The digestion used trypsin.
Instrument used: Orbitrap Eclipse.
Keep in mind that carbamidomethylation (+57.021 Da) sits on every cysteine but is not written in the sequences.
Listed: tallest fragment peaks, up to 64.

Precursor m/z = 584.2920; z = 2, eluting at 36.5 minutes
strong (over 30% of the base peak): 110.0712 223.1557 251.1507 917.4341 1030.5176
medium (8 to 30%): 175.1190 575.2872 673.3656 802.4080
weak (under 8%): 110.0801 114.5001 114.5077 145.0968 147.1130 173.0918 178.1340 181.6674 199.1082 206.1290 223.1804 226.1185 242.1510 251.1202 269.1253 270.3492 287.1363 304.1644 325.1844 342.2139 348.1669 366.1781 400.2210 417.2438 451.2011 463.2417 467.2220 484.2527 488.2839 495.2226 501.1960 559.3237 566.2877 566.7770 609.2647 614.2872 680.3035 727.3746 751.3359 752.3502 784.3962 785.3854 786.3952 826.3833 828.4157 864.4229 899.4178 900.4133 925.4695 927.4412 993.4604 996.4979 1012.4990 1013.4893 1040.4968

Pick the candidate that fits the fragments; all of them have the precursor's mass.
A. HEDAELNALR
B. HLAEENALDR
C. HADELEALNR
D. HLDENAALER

D, that is, HLDENAALER. Matched b and y ion counts: 3 for A, 5 for B, 3 for C and 17 for D.

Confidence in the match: 99%
What each peak is: y1 (175.1190), y2 (304.1644), y3 (417.2438), y4 (488.2839), y5 (559.3237), y6 (673.3656), y7 (802.4080), y8 (917.4341), y9 (1030.5176), b2 (251.1507), b3 (366.1781), b4 (495.2226), b5 (609.2647), b6 (680.3035), b7 (751.3359), b8 (864.4229), b9 (993.4604), y2-NH3 (287.1363), y3-NH3 (400.2210), y7-H2O (784.3962), y7-NH3 (785.3854), y8-H2O (899.4178), y8-NH3 (900.4133), y9-H2O (1012.4990), y9-NH3 (1013.4893), b3-H2O (348.1669), a2 (223.1557), p-H2O(2+) (575.2872), imm. H (110.0712), y7-NH3 isotope (786.3952)